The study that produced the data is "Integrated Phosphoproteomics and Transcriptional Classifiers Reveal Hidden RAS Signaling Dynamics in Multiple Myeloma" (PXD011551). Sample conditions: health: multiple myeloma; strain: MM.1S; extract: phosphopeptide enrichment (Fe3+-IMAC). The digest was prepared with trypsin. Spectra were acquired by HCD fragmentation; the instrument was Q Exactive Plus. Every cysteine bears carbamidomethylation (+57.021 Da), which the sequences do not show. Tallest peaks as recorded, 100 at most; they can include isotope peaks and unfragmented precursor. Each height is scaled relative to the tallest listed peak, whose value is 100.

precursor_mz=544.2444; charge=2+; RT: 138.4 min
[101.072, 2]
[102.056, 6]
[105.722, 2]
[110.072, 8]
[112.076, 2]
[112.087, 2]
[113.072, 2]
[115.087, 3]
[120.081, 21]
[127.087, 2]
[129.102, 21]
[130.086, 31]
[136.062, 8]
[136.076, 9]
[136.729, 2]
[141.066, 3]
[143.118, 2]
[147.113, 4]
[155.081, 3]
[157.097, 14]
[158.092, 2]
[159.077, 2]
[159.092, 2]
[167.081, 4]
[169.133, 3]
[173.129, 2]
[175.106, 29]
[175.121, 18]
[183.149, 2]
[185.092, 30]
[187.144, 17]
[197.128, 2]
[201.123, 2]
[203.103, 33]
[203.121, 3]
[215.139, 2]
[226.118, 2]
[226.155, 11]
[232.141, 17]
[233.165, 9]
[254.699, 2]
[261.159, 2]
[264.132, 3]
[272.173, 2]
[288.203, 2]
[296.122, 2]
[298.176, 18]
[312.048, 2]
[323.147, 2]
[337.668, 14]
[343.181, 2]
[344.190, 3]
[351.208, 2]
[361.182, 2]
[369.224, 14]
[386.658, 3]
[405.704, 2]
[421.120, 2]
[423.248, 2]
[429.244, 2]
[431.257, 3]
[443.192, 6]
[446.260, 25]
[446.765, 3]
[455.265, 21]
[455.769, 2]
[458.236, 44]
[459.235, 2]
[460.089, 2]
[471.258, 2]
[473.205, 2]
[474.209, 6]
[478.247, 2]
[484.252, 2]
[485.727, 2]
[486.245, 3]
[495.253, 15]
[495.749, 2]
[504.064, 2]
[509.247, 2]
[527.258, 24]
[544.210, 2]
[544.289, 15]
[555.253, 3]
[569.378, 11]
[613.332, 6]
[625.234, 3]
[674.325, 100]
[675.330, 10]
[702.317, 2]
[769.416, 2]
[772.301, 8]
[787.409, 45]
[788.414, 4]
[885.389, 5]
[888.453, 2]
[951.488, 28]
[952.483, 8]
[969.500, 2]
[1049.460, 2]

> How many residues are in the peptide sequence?
Peptide length = 9 residues.

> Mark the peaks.
175.121 is y1 +R; 232.141 is y2 +G; 361.182 is y3 +E; 458.236 is y4 +P; 625.234 is y5 +S[Phospho]; 772.301 is y6 +F; 386.658 is y6++; 885.389 is y7 +I; 443.192 is y7++; 203.103 is b2 +TT; 158.092 is y1-NH3; 527.258 is y5-H3PO4; 264.132 is y5-H3PO4++; 674.325 is y6-H3PO4; 337.668 is y6-H3PO4++; 787.409 is y7-H3PO4; 888.453 is y8-H3PO4; 185.092 is b2-H2O; 298.176 is b3-H2O; 175.106 is a2; 495.253 is prec-H3PO4++; 187.144 is TI-CO internal; 197.128 is TI-H2O internal; 215.139 is TI internal; 233.165 is IF-CO internal; 261.159 is IF internal; 102.056 is immonium E; 112.087 is immonium R-NH3; 120.081 is immonium F; 459.235 is y4 M+1; 675.330 is y6-H3PO4 M+1; 788.414 is y7-H3PO4 M+1

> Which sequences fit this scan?
TTIFS[Phospho]PEGR (0.99)